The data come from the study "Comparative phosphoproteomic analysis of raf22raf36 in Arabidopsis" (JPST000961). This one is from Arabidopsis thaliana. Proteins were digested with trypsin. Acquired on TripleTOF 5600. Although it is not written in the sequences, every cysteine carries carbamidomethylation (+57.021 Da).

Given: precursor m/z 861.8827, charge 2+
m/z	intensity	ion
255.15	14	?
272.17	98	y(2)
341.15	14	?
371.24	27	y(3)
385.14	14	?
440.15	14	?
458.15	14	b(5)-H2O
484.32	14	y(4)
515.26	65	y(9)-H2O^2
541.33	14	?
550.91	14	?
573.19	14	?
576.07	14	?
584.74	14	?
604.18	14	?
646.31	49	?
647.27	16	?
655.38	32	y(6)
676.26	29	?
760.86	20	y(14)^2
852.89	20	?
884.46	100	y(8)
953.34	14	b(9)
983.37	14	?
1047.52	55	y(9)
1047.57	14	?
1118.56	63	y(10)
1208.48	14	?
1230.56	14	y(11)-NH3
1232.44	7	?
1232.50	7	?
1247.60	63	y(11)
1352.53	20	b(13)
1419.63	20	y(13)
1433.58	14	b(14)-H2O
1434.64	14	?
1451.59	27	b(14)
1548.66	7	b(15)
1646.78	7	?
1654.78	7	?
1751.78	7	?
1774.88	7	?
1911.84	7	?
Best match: N[Deamidated]STGDEAYNDNGLVPR
Confidence: 0.95
Lower-ranked matches: none found
Theoretical neutral mass: 1721.7493 Da | Precursor mass error: +0.9 ppm